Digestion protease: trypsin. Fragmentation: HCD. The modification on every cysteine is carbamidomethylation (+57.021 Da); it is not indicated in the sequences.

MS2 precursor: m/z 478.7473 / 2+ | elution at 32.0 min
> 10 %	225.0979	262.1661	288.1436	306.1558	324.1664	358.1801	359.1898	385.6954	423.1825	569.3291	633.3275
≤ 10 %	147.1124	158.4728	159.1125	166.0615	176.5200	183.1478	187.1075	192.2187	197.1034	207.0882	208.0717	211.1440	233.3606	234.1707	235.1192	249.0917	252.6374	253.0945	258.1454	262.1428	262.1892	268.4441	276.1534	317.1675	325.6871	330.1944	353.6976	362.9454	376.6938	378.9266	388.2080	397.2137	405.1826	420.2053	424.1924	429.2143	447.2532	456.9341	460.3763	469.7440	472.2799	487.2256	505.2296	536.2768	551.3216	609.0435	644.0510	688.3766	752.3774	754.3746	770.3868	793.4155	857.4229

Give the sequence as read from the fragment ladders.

Charge 2+ and m/z 478.7473 put the neutral mass of the precursor at 955.480 Da.

y series from the C-terminal end, starting value H2O + H+ (19.018):
y1 147.1124: +128.0946 = K
y2 276.1534: +129.0410 = E
y3 423.1825: +147.0291 = M(+15.99)
y4 536.2768: +113.0943 = L/I
y5 633.3275: +97.0507 = P
y6 770.3868: +137.0593 = H
y7 857.4229: +87.0361 = S
From the final y ion to the full peptide (MH+): 99.06 = V

b series, N-terminal end first, starting from the mass of a proton (1.007):
b2 187.1075: +186.1002 = a gap, perhaps S + V
b3 324.1664: +137.0589 = H

VSHPLM(+15.99)EK matches; calculated mass 955.480 Da. The mass differences alone cannot distinguish L from I.

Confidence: 99%
Marked peaks:
y1 +K	147.1124
y2 +E	276.1534
y3 +M(+15.99)	423.1825
y4 +L	536.2768
y5 +P	633.3275
y5²⁺	317.1675
y6 +H	770.3868
y6²⁺	385.6954
y7 +S	857.4229
y7²⁺	429.2143
b2 +VS	187.1075
b3 +H	324.1664
y2-H2O	258.1454
y3-CH4SO	359.1898
y3-H2O	405.1826
y4-CH4SO	472.2799
y5-CH4SO	569.3291
y6-H2O	752.3774
y6-CH4SO²⁺	353.6976
y6-H2O²⁺	376.6938
y7-CH4SO	793.4155
y7-CH4SO²⁺	397.2137
y7-H2O²⁺	420.2053
b3-H2O	306.1558
a2	159.1125
parent-H2O²⁺	469.7440
int(PL-CO)	183.1478
int(SH-CO)	197.1034
int(SH-H2O)	207.0882
int(PL)	211.1440
int(SH)	225.0979
int(HP)	235.1192
int(PLM(+15.99))	358.1801
int(PLM(+15.99)E)	487.2256